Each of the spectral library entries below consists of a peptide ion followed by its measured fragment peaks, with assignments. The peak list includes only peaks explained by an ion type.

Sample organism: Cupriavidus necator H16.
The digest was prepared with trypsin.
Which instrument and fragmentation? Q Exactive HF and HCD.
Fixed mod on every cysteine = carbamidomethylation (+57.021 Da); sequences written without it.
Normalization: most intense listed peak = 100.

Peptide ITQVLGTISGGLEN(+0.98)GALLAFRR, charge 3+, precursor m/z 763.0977
	175.119 9 y1
	183.113 5 internal-IS-H2O
	187.144 12 a2
	197.128 11 b2-H2O
	199.180 8 internal-LL-CO
	200.139 9 internal-QV-CO
	201.124 3 internal-IS
	212.103 4 internal-TQ-H2O
	213.160 4 internal-VL
	215.139 10 b2
	227.175 4 internal-LL
	228.134 14 internal-QV
	230.113 15 internal-TQ
	244.093 4 internal-N(+0.98)GA
	325.187 29 b3-H2O
	329.182 15 internal-TQV
	343.197 21 b3
	414.270 7 a4
	442.265 20 b4
	452.280 33 y8++
	509.793 8 y9++
	555.349 4 b5
	659.367 4 y12++
	687.878 10 y13++
	731.394 33 y14++
	787.936 19 y15++
	838.461 17 y16++
	857.963 8 y17-H2O++
	866.971 100 y17++
	903.552 40 y8
	914.510 6 y18-H2O++
	923.513 81 y18++
	964.046 5 y19-H2O++
	973.046 32 y19++
	1001.559 4 y9-NH3
	1018.581 5 y9
	1028.570 8 y20-NH3++
	1037.077 18 y20++
	1087.602 9 y21++
Confidence in the match: near certain

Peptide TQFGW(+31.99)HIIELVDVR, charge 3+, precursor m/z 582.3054
	120.081 10 imm(F)
	175.119 13 y1
	202.119 4 a2
	212.103 6 b2-H2O
	213.087 3 b2-NH3
	215.103 2 internal-VD
	223.156 4 internal-HI-CO
	230.114 44 b2
	251.150 3 internal-HI
	257.161 3 y2-NH3
	274.188 100 y2
	389.214 8 y3
	413.155 5 internal-GW(+31.99)H
	423.168 3 internal-FGW(+31.99)
	488.283 10 y4
	526.242 5 internal-GW(+31.99)HI
	547.323 6 y9++
	560.226 10 internal-FGW(+31.99)H
	601.368 15 y5
	656.361 2 y10++
	684.867 5 y11++
	712.399 3 y6-H2O
	730.410 32 y6
	749.394 4 y12-H2O++
	758.401 39 y12++
	789.333 5 b6
	813.428 3 y13-H2O++
	813.919 9 y13-NH3++
	843.494 45 y7
	902.415 3 b7
	956.579 18 y8
	1093.640 6 y9
	1144.543 2 b9
Confidence in the match: very likely

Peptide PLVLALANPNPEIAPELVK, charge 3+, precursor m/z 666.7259
	147.113 7 y1
	183.149 19 a2
	184.108 13 internal-NP-CO
	185.128 3 internal-LA
	186.087 5 internal-AN
	199.108 9 internal-PE-CO
	211.144 28 b2
	212.103 47 internal-NP
	227.103 21 internal-PE
	246.181 4 y2
	299.171 4 internal-LAN
	310.212 23 b3
	340.187 12 internal-PEI
	395.300 4 a4
	411.223 8 internal-PEIA
	423.296 11 b4
	439.254 5 internal-PELV
	466.338 6 a5
	471.276 6 y4-NH3
	489.286 7 y9-H2O++
	494.333 29 b5
	498.292 33 y9++
	585.361 33 y5
	603.840 5 y11++
	607.418 25 b6
	650.462 4 a7
	656.398 23 y6
	678.455 22 b7
	769.482 28 y7
	775.472 7 b8-NH3
	792.499 20 b8
	880.511 5 y8-H2O
	898.524 12 y8
	995.577 100 y9
	1003.597 5 b10
	1206.674 6 y11
Confidence in the match: near certain